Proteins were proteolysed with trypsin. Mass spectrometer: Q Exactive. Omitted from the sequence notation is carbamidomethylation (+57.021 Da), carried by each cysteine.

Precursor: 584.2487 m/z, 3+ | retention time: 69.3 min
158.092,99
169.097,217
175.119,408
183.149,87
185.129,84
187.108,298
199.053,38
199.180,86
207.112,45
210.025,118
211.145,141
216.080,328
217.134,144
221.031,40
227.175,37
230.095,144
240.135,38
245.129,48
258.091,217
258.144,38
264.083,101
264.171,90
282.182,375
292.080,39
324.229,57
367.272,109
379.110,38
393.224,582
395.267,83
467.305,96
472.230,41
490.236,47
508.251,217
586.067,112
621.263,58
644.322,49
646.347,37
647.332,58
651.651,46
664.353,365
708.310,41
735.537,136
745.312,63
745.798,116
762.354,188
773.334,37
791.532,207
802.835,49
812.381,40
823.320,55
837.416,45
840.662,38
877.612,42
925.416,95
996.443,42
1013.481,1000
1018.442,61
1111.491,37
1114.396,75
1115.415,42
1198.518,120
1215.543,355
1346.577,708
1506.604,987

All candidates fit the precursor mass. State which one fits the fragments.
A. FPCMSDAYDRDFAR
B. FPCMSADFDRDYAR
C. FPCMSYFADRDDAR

Answer: A, FPCMSDAYDRDFAR. The number of matched b and y ions is 9 for A, 5 for B and 5 for C.

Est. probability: 0.99
Assignments:
| m/z | ion |
|---|---|
| 158.092 | y1-NH3 |
| 175.119 | y1 |
| 217.134 | a2 |
| 230.095 | int PC-CO |
| 245.129 | b2 |
| 258.091 | int PC |
| 264.083 | int CM-CO |
| 292.080 | int CM |
| 379.110 | int CMS |
| 393.224 | y3 |
| 490.236 | y4-H2O |
| 508.251 | y4 |
| 646.347 | y5-H2O |
| 647.332 | y5-NH3 |
| 664.353 | y5 |
| 762.354 | y6-NH3 |
| 925.416 | y7-NH3 |
| 1013.481 | y8 |
| 1111.491 | y9-NH3 |
| 1198.518 | y10-NH3 |
| 1215.543 | y10 |
| 1346.577 | y11 |
| 1506.604 | y12 |